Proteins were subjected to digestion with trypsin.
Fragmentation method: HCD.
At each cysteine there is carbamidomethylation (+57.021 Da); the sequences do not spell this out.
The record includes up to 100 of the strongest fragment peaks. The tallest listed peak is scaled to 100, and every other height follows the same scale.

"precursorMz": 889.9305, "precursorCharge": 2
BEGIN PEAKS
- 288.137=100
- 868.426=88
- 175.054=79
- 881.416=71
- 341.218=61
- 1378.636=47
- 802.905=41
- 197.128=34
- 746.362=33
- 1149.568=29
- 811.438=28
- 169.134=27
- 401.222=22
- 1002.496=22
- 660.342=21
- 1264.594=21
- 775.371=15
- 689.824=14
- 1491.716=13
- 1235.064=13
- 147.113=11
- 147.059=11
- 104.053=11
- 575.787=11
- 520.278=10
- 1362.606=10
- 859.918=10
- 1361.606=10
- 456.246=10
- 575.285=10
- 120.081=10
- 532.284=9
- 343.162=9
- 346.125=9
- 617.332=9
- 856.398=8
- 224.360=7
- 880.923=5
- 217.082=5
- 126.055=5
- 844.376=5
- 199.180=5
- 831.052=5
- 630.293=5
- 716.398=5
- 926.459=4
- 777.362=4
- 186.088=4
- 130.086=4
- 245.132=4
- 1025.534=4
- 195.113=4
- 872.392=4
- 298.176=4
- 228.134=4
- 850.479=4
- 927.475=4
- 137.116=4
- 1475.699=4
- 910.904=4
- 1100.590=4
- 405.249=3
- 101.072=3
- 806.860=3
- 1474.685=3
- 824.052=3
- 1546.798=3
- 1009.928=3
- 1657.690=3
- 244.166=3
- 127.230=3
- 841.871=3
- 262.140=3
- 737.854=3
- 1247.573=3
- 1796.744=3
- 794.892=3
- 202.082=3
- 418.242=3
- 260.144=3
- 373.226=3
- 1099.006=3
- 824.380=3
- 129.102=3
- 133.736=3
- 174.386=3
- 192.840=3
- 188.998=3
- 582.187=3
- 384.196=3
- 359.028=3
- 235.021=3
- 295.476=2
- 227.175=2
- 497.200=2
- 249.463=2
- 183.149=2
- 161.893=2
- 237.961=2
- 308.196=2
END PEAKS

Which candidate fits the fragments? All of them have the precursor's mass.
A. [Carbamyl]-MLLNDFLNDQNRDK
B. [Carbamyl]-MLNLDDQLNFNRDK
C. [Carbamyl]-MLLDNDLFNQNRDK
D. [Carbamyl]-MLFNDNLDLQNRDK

A
Ion types: b and y; matched: 22 for A, 15 for B, 18 for C and 12 for D.

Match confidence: 0.99
Peak labels: y(1)+ at 147.11; y(2)+ at 262.14; y(3)+ at 418.24; y(4)+ at 532.28; y(5)+ at 660.34; y(6)+ at 775.37; y(8)+ at 1002.50; y(9)+ at 1149.57; y(9)++ at 575.29; y(10)+ at 1264.59; y(11)+ at 1378.64; y(11)++ at 689.82; y(12)+ at 1491.72; y(12)++ at 746.36; y(13)++ at 802.91; b(1)+ at 175.05; b(2)+ at 288.14; b(3)+ at 401.22; b(5)+ at 630.29; b(6)+ at 777.36; b(10)+ at 1247.57; b(11)+ at 1361.61; y(1)-H2O+ at 129.10; y(1)-NH3+ at 130.09; y(7)-NH3+ at 872.39; y(12)-NH3+ at 1474.69; y(12)-NH3++ at 737.85; a(1)+ at 147.06; a(2)+ at 260.14; a(3)+ at 373.23; p-H2O++ at 880.92; p-NH3++ at 881.42; internal LL-CO at 199.18; internal LL at 227.18; internal LN at 228.13; internal LLN at 341.22; internal LND at 343.16; internal LLND at 456.25; immonium Q at 101.07; immonium M at 104.05; immonium F at 120.08; y(9)++ 13C at 575.79; b(11)+ 13C at 1362.61; y(12)-NH3+ 13C at 1475.70